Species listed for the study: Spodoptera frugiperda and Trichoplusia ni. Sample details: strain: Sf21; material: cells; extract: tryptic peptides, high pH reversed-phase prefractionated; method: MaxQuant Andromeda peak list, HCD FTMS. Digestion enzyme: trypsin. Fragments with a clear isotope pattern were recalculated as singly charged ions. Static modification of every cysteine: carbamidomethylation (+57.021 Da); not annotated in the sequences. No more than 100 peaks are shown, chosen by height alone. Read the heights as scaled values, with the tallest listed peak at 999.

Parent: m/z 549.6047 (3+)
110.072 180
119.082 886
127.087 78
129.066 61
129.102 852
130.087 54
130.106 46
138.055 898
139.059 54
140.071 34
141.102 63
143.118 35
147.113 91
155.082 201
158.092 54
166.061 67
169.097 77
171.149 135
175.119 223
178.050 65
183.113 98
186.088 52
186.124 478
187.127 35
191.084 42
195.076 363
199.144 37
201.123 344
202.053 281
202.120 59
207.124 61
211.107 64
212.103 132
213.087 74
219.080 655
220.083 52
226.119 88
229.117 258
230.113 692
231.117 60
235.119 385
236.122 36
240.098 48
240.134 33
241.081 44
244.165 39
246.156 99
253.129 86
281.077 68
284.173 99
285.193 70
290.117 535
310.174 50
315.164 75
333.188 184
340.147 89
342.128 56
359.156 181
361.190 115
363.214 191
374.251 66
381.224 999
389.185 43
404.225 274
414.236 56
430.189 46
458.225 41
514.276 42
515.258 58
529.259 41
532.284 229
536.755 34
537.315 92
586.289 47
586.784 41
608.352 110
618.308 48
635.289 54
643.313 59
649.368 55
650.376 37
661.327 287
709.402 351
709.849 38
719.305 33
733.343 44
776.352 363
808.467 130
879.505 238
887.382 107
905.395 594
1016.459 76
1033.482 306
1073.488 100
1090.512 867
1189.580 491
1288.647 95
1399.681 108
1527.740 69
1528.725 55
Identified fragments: y10 = 1090.51, b2 = 230.11, y8 = 905.40, y11 = 1189.58, y7 = 776.35, y9 = 1033.48, y6 = 661.33, y4 = 404.23, y5 = 532.28, y1 = 175.12, y3 = 333.19, b3 = 359.16, b2-H2O = 212.10, y13-H2O = 1399.68, y8-H2O = 887.38, y10-NH3 = 1073.49, y2 = 246.16, y12 = 1288.65, y9-NH3 = 1016.46, int(GKE) = 315.16, b2-NH3 = 213.09, int(VGK) = 285.19, y14-H2O = 1527.74, b2 iso1 = 231.12, a2 = 202.12, y6-H2O = 643.31, y5-NH3 = 515.26, b3-NH3 = 342.13, int(VGKE) = 414.24, y14-NH3 = 1528.73, y1-NH3 = 158.09, y11-H2O 2+ = 586.29, y5-H2O = 514.28, b4 = 458.23, y10-H2O 2+ = 536.76
Call: TQEVVGKEDEQASAR - 0.99
Modifications: none; Calculated mass: 1645.7907 Da